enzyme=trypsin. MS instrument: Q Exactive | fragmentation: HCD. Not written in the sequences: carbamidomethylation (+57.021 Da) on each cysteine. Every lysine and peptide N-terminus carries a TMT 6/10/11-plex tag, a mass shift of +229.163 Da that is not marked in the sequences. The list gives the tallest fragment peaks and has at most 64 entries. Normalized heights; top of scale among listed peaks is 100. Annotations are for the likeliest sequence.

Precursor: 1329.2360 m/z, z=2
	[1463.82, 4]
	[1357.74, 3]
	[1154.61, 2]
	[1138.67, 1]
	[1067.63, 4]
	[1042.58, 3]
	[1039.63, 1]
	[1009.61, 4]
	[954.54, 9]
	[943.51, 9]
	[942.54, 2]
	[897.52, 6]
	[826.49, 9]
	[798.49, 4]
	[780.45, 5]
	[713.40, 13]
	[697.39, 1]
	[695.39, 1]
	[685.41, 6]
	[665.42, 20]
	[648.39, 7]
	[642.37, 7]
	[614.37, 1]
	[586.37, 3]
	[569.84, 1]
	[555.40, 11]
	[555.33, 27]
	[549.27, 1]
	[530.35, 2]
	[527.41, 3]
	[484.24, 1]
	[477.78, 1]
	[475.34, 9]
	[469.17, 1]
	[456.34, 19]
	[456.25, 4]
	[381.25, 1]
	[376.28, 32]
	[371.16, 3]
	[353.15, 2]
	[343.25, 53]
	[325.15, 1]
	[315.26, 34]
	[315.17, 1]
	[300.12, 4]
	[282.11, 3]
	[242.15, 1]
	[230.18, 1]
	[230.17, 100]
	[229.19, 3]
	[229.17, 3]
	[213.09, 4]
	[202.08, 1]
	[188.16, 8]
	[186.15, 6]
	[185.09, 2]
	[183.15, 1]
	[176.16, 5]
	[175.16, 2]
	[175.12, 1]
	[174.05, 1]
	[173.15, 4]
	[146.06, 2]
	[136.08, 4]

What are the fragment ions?
y1 +K at 376.28, y2 +V at 475.34, y3 +W(kyn) at 665.42, y4 +D at 780.45, y5 +Y at 943.51, y6 +V at 1042.58, b1 +L at 343.25, b3 +PD at 555.33, b4 +S at 642.37, b5 +A at 713.40, b6 +L at 826.49, b7 +A at 897.52, b8 +G at 954.54, b9 +L at 1067.63, b10 +A at 1138.67, y3-NH3 at 648.39, b5-H2O at 695.39, a1 at 315.26, a4 at 614.37, a5 at 685.41, a6 at 798.49, a9 at 1039.63, int. PD-CO at 185.09, int. SN at 202.08, int. PD at 213.09, int. LAG at 242.15, int. PDS-H2O at 282.11, int. PDS at 300.12, int. SNL at 315.17, int. PDSA at 371.16, int. YDW(kyn) at 469.17, int. PDSAL at 484.24, immonium Y at 136.08, cleaved tag at 230.17

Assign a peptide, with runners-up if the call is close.
LPDSALAGLAYSNLVYDW(kyn)VK
Est. probability: 0.90

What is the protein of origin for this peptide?
Protein-cysteine N-palmitoyltransferase HHAT-like protein (Hhatl, Q9D1G3), residues 282 to 301.

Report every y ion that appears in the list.
y1, y2, y3, y4, y5 and y6.

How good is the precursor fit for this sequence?
Theoretical m/z = 1329.2332, thus error = +2.1 ppm.